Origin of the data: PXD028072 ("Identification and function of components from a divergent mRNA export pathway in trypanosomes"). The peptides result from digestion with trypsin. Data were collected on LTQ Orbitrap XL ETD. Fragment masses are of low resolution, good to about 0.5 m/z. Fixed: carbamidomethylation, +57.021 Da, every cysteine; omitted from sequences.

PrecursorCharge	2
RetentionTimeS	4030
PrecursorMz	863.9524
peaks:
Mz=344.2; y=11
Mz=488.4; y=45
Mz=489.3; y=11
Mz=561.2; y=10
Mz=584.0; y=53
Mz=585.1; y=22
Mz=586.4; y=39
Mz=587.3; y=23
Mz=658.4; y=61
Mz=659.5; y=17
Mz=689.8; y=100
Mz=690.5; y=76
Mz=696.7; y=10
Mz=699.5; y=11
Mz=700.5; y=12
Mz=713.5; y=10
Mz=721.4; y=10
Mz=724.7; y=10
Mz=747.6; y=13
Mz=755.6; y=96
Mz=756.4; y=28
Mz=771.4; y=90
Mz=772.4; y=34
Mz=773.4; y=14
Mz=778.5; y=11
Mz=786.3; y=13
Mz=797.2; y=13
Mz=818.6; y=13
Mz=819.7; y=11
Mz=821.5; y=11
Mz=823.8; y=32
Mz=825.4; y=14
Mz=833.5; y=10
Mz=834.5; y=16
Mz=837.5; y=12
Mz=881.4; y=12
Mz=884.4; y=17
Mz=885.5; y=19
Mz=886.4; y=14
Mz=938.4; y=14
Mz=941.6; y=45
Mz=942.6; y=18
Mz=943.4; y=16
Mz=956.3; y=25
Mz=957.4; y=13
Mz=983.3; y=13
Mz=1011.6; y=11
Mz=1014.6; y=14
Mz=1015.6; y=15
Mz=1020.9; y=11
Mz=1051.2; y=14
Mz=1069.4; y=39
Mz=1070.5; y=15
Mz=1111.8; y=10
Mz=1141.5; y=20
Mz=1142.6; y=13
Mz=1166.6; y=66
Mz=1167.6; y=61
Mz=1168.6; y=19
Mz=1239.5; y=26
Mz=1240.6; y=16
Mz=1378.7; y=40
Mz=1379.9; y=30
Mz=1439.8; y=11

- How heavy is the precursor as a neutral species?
  1725.890 Da = 2 × (m/z − 1.00728).

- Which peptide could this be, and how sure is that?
  GCMPDPQGIIGISILR
P(correct): 99%

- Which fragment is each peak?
  y13++ 689.8
y14++ 755.6
y7 771.4
y11 1166.6
y6 658.4
y11 isotope 1167.6
y11++ 584.0
y4 488.4
y9 941.6
y13 1378.7
b10 1069.4
y7 isotope 772.4
y13 isotope 1379.9
b12 1239.5
b9 956.3
y9 isotope 942.6
y6 isotope 659.5
y8 884.4
b12 isotope 1240.6
b10 isotope 1070.5
b9-H2O 938.4
b7 786.3
b9 isotope 957.4
y4 isotope 489.3
b5 561.2

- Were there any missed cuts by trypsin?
  No missed cleavages.

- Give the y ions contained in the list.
  y4, y6, y7, y8, y9, y11, y13 and y14.

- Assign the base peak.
  Assignment for m/z 689.8: y13++, i.e. the last 13 residues (PDPQGIIGISILR), charge 2+.